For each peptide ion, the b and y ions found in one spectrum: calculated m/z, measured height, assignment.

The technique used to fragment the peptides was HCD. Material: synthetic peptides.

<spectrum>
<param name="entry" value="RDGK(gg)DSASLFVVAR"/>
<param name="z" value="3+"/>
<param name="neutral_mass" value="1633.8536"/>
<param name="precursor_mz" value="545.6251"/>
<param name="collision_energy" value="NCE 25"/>
<mass>175.119 246.156 272.135 296.184 343.664 345.224 352.726 387.180 396.242 422.699 444.293 466.215 522.757 571.295 591.361 596.291 645.826 686.322 695.360 704.445 791.477 844.391 862.515 931.423 949.547 1044.507 1064.573 1191.575</mass>
<I>4 6 2 7 4 27 3 5 1 18 50 15 22 4 100 15 6 7 1 26 42 13 6 10 3 8 1 1</I>
<assignment>"y1" "y2" "b2" "y5^2" "b5^2" "y3" "y6^2" "b6^2" "y7^2" "b7^2" "y4" "b8^2" "b9^2" "b4" "y5" "b10^2" "b11^2" "b5" "b12^2" "y6" "y7" "b7" "y8" "b8" "y9" "b9" "y10" "b10"</assignment>
</spectrum>

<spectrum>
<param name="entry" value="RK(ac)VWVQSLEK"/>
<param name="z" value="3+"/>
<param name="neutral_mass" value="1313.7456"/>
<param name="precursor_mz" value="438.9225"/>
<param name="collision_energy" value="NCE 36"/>
<mass>147.113 164.111 276.155 306.684 327.214 389.239 426.282 476.271 604.330 612.362 703.398 711.430</mass>
<I>56 3 29 26 40 14 91 41 30 100 14 17</I>
<assignment>"y1" "b2^2" "y2" "b4^2" "b2" "y3" "b3" "y4" "y5" "b4" "y6" "b5"</assignment>
</spectrum>

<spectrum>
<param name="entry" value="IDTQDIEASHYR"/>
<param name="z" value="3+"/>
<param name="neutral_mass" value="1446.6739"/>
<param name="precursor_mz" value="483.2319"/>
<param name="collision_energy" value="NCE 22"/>
<mass>229.118 317.159 330.166 338.182 381.680 438.222 458.225 475.241 495.736 559.765 562.273 573.251 610.289 633.310 667.802 762.353 875.437 990.464</mass>
<I>27 3 2 2 2 5 2 3 13 12 4 3 100 6 95 7 2 4</I>
<assignment>"b2" "y5^2" "b3" "y2" "y6^2" "y7^2" "b4" "y3" "y8^2" "y9^2" "y4" "b5" "y10^2" "y5" "y11^2" "y6" "y7" "y8"</assignment>
</spectrum>

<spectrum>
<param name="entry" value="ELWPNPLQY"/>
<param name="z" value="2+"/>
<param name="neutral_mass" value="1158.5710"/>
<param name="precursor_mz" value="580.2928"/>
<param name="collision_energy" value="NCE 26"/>
<mass>182.081 243.134 310.140 429.213 520.277 640.309 731.372 737.362 850.446 917.452 978.504</mass>
<I>100 14 33 16 19 37 33 19 33 16 19</I>
<assignment>"y1" "b2" "y2" "b3" "y4" "b5" "y6" "b6" "b7" "y7" "b8"</assignment>
</spectrum>

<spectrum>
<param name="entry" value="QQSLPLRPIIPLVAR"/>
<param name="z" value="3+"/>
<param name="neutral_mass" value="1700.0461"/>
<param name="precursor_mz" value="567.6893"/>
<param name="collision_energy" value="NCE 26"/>
<mass>175.119 257.124 278.184 345.224 458.309 517.845 555.361 574.387 622.914 668.445 679.456 722.972 787.001 878.582</mass>
<I>1 4 14 2 2 3 29 3 100 2 7 43 4 4</I>
<assignment>"y1" "b2" "y5^2" "y3" "y4" "y9^2" "y5" "y10^2" "y11^2" "y6" "y12^2" "y13^2" "y14^2" "y8"</assignment>
</spectrum>

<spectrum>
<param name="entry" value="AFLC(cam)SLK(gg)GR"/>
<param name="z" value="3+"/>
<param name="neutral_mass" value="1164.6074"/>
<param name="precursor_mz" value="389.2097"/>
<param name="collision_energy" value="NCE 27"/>
<mass>175.119 219.113 232.140 237.643 294.185 332.197 337.701 417.716 474.278 547.792 579.260 587.362 674.394 834.425 947.509</mass>
<I>5 27 31 2 3 5 4 31 54 4 1 23 100 47 2</I>
<assignment>"y1" "b2" "y2" "y3^2" "y4^2" "b3" "y5^2" "y6^2" "y3" "y8^2" "b5" "y4" "y5" "y6" "y7"</assignment>
</spectrum>